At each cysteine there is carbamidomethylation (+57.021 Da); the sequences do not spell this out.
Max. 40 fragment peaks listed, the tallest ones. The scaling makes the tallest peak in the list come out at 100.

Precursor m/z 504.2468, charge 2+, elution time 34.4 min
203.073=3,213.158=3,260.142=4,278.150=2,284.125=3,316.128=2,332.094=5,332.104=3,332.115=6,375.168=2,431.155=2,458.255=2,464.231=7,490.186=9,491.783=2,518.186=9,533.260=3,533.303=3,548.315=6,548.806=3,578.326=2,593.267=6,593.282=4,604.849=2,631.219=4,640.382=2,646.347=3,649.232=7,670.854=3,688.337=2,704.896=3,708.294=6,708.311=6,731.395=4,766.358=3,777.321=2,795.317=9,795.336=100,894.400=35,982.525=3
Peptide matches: {"IVSDEWMK": "99%"}
Molecular formula: C45H70N10O14S
Monoisotopic mass: 1006.4794 Da
Precursor error: -0.3 ppm
Intensity explained: 61%
Backbone bonds with an ion: 6 of 7
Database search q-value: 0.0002
Measured neutral mass: 1006.479 Da
Ion assignments:
203.073=3 [n/a],213.158=3 [b2],260.142=4 [y2-H2O],278.150=2 [y2],284.125=3 [n/a],316.128=2 [int. EW],332.094=5 [n/a],332.104=3 [n/a],332.115=6 [n/a],375.168=2 [n/a],431.155=2 [int. DEW],458.255=2 [n/a],464.231=7 [y3],490.186=9 [n/a],491.783=2 [n/a],518.186=9 [int. SDEW],533.260=3 [n/a],533.303=3 [n/a],548.315=6 [n/a],548.806=3 [n/a],578.326=2 [n/a],593.267=6 [n/a],593.282=4 [y4],604.849=2 [n/a],631.219=4 [n/a],640.382=2 [n/a],646.347=3 [n/a],649.232=7 [n/a],670.854=3 [n/a],688.337=2 [n/a],704.896=3 [n/a],708.294=6 [y5],708.311=6 [n/a],731.395=4 [n/a],766.358=3 [n/a],777.321=2 [y6-H2O],795.317=9 [n/a],795.336=100 [y6],894.400=35 [y7],982.525=3 [n/a]

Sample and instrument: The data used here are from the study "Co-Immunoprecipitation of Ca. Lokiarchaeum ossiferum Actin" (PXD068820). The sample was obtained from Candidatus Lokiarchaeum ossiferum. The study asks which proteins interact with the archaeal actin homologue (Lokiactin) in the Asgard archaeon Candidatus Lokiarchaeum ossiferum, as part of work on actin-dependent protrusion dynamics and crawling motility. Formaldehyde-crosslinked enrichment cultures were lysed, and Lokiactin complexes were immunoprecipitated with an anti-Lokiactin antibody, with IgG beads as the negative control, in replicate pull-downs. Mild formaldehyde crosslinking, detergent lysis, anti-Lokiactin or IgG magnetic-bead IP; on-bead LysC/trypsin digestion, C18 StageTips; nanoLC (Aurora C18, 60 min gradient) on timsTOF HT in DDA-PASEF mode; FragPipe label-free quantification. Sample conditions: material: formaldehyde-crosslinked cell lysate; treatment: anti-Lokiactin antibody pull-down; extract: immunoprecipitation, on-bead digest. Digestion enzyme: trypsin. Spectra were acquired on timsTOF HT.